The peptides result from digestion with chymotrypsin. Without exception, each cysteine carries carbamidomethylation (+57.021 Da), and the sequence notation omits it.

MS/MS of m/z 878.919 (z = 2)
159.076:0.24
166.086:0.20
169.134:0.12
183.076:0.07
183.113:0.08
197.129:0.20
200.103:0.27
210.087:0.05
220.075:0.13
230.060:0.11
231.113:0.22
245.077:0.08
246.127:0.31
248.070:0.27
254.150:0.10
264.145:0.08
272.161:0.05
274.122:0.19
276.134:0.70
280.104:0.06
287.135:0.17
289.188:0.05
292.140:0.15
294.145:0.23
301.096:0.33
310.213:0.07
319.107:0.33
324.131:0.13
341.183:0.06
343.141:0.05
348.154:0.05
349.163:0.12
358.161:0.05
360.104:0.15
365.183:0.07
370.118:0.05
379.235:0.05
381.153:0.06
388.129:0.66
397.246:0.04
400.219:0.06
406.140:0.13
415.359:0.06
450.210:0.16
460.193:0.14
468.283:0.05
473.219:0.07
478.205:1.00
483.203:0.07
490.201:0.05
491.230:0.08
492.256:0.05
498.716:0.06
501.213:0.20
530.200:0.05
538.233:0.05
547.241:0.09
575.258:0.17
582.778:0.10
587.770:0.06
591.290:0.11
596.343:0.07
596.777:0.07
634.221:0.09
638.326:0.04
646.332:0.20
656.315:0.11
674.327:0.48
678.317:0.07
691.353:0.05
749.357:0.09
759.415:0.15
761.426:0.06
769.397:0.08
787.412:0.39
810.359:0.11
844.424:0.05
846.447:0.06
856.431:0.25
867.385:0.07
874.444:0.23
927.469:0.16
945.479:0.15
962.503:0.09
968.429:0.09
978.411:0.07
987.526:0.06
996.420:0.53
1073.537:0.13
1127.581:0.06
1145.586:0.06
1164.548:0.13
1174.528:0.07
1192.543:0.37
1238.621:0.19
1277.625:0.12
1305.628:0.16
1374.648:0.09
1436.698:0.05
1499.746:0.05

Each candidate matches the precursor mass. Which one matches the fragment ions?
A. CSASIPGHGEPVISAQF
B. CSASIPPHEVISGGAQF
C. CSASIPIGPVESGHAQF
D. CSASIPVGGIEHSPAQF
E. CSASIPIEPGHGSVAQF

Answer: A
How many b and y ions does each candidate match? 16 for A, 7 for B, 7 for C, 7 for D and 7 for E.

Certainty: 0.99
Peak annotations:
y1: 166.086
a2: 220.075
b2-H2O: 230.060
b2: 248.070
ASI-H2O internal: 254.150
ASI internal: 272.161
y2-H2O: 276.134
SAQ internal: 287.135
PGH internal: 292.140
y2: 294.145
b3-H2O: 301.096
PVI internal: 310.213
b3: 319.107
HGE internal: 324.131
y3-NH3: 348.154
PGHG internal: 349.163
y3: 365.183
GHGE internal: 381.153
b4-H2O: 388.129
PVIS internal: 397.246
ISAQ internal: 400.219
b4: 406.140
PVISA internal: 468.283
PGHGE internal: 478.205
b10++: 498.716
b5-H2O: 501.213
b11-H2O++: 538.233
b11++: 547.241
PGHGEP internal: 575.258
b12-H2O++: 587.770
PVISAQ internal: 596.343
b12++: 596.777
y7: 761.426
b8: 810.359
b9: 867.385
a10: 968.429
b10-H2O: 978.411
b10: 996.420
a12: 1164.548
b12-H2O: 1174.528
b12: 1192.543
y12: 1238.621
a13: 1277.625
b13: 1305.628
b14-H2O: 1374.648